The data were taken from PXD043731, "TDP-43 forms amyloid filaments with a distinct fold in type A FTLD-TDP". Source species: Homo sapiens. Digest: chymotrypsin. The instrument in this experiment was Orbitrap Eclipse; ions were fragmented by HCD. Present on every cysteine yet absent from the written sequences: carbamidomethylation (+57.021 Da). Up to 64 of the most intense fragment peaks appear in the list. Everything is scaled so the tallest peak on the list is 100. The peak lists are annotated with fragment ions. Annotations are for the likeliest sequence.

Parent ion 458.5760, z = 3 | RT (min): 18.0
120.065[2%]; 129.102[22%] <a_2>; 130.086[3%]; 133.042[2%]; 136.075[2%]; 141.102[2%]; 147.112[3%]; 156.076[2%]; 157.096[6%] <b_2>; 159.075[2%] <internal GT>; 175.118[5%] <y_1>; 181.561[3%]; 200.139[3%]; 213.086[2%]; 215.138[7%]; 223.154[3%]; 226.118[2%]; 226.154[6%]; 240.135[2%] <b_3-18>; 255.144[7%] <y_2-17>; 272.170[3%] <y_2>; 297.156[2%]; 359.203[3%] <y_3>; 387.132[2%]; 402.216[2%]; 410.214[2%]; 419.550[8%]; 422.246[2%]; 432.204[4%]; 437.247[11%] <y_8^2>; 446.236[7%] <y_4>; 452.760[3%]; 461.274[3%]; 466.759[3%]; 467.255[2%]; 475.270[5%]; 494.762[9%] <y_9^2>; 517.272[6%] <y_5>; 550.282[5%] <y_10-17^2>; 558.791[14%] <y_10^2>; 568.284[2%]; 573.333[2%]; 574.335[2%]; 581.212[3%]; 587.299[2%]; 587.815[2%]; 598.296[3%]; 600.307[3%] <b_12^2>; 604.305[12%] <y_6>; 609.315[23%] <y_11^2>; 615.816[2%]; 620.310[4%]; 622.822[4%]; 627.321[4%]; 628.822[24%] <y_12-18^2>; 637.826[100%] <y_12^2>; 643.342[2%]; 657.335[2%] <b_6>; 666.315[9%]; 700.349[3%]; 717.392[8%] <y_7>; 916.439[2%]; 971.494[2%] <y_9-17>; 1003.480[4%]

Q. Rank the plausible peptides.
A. VGTQDRISASSPR
Confidence: secure, 99%
Not ruled out: n/a

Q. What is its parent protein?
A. Arf-GAP with GTPase, ANK repeat and PH domain-containing protein 2 (AGAP2, Q99490), residues 513 to 525.

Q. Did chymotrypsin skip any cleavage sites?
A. None present.

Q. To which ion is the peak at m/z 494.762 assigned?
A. The signal at m/z 494.762 is annotated y_9^2: the last 9 residues (DRISASSPR), charge 2+.

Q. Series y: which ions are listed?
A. y1, y2, y3, y4, y5, y6, y7, y8, y9, y10, y11 and y12.